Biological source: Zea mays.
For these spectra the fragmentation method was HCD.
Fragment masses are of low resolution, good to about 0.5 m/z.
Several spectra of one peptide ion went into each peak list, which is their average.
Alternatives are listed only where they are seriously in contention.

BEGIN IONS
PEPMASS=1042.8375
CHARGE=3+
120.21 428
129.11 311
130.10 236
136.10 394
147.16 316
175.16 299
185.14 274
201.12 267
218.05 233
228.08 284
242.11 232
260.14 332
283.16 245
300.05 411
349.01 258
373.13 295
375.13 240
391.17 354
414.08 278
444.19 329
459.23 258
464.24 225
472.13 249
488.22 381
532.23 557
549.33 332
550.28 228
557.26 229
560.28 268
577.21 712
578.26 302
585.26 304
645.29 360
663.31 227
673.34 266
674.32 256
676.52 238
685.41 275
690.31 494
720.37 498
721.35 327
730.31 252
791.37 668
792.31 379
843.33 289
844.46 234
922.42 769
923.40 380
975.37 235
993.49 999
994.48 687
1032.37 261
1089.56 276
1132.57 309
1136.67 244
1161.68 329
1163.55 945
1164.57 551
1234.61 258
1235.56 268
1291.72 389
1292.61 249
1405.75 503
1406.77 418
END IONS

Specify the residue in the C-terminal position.
Lysine (K).

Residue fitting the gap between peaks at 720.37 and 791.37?
A difference of 71.00 is observed; it matches alanine (A), residue mass 71.04.

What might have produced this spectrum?
  ADLNYIGLDGEIGC[+57.0215]MVNGAGLAMATMDIIK 99%

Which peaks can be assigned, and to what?
147.16 -> y1 | 260.14 -> y2 | 373.13 -> y3 | 488.22 -> y4 | 720.37 -> y6 | 791.37 -> y7 | 922.42 -> y8 | 993.49 -> y9 | 1163.55 -> y11 | 1234.61 -> y12 | 1291.72 -> y13 | 1405.75 -> y14 | 300.05 -> b3 | 414.08 -> b4 | 577.21 -> b5 | 690.31 -> b6 | 1032.37 -> b10 | 129.11 -> y1-18 | 242.11 -> y2-18 | 1089.56 -> y10-17 | 560.28 -> b5-17 | 673.34 -> b6-17 | 730.31 -> b7-17 | 843.33 -> b8-17 | 975.37 -> b9 or y9-18 | 136.10 -> imm Y | 578.26 -> b5 M+1 | 792.31 -> y7 M+1 | 923.40 -> y8 M+1 | 994.48 -> y9 M+1 | 1164.57 -> y11 M+1 | 1292.61 -> y13 M+1 | 1406.77 -> y14 M+1